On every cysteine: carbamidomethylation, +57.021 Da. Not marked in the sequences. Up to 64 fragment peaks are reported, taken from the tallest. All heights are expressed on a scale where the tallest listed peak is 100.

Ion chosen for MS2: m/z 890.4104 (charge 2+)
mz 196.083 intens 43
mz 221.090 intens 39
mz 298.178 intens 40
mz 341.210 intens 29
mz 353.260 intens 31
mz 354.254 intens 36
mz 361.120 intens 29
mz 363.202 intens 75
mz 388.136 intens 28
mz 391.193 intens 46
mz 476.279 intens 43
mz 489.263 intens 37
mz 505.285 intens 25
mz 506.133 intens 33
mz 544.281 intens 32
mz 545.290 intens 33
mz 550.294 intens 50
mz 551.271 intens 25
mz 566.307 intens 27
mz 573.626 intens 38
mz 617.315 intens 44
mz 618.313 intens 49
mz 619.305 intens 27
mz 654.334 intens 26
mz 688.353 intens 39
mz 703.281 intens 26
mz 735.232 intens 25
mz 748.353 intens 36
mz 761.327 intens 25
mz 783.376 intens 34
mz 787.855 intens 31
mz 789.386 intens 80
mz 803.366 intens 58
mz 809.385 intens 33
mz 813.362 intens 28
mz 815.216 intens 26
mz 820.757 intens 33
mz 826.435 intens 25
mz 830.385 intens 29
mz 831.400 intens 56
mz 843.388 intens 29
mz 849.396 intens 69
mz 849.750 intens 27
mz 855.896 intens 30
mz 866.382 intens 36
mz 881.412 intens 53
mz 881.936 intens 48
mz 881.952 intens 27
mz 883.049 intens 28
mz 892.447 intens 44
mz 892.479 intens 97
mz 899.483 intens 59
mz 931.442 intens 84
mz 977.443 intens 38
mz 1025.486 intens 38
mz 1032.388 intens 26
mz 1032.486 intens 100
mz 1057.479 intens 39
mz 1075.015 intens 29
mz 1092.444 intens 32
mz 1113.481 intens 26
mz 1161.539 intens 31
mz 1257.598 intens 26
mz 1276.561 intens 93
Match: YGGLLDETQDAQWQR
Posterior probability: 99%
PTMs: none | Molecular formula: C77H114N22O27 | Theoretical neutral mass: 1778.8224 Da | Precursor mass error: -9.1 ppm | Bond coverage: 10 of 14 | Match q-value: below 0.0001 | Source protein: Inositol hexakisphosphate and diphosphoinositol-pentakisphosphate kinase 1 (PPIP5K1, Q6PFW1)
Peak identities:
| m/z | ion |
|---|---|
| 1032.486 | y8 |
| 1276.561 | y10 |
| 931.442 | y7 |
| 363.202 | a4 |
| 849.396 | b8 |
| 803.366 | y6 |
| 831.400 | b8-18 |
| 881.412 | prec-18(2+) |
| 391.193 | b4 |
| 617.315 | y4 |
| 221.090 | b2 |
| 688.353 | y5 |
| 977.443 | b9 |
| 489.263 | y3 |
| 748.353 | b7 |
| 1161.539 | y9 |
| 619.305 | b6 |

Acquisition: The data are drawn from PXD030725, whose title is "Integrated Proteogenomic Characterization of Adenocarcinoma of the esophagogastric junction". Species of origin: Homo sapiens. Recorded for this sample: material: esophagogastric junction tissue. Proteins were subjected to digestion with trypsin. Note that the instrument was autoflex.